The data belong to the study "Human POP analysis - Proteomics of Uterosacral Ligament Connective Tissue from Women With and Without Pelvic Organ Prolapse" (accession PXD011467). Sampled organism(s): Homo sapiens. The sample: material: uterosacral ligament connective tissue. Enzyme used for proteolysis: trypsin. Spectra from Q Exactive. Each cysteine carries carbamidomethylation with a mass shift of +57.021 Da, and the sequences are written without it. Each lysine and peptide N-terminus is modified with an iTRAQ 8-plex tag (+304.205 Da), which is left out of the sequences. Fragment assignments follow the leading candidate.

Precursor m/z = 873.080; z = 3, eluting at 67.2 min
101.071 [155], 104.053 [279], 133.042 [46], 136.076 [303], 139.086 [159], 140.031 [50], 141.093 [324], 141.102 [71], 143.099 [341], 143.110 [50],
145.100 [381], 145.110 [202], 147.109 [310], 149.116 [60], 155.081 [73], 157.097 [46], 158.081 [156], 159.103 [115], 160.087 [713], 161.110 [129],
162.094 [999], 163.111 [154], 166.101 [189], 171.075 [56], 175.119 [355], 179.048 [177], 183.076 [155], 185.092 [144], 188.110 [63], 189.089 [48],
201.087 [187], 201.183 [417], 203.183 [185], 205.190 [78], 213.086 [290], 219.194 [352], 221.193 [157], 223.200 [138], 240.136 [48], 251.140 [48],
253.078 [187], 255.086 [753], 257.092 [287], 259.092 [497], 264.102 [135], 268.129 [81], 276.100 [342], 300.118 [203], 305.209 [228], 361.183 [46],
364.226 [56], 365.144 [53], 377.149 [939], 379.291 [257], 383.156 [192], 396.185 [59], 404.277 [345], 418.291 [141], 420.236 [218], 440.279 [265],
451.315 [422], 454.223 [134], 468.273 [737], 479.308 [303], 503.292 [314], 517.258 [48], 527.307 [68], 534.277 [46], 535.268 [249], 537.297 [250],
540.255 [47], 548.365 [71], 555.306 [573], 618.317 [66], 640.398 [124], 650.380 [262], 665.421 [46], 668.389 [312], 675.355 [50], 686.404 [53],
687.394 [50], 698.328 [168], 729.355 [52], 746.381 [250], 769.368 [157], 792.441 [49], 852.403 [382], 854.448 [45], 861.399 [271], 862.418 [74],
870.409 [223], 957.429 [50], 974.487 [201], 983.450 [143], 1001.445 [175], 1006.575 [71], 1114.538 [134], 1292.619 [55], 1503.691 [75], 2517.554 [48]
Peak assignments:
y1+	175.119
y4+	503.292
y5+	618.317
y6+	746.381
y7+	861.399
y8+	974.487
y13+	1503.691
b1+	420.236
b2+	535.268
b3+	698.328
b4+	769.368
b5+	870.409
b6+	1001.445
b7+	1114.538
y6-NH3+	729.355
b2-H2O+	517.258
b5-H2O+	852.403
b6-H2O+	983.450
Imm-Q	101.071
Imm-M	104.053
Imm-Y	136.076
Likeliest peptide: N[+0.9840]DYATMLPDSTEIDQDTINR
Assignment confidence: confident, 99%
Modified residues: deamidation on N1
Formula: C102[13C]7H173N28[15N]O43S
Bonds covered: 13 of 19
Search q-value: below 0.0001
Organism: Homo sapiens
Neutral mass: 2616.218 Da
Order not fixed by the main ion series: P8-E12, T17-N19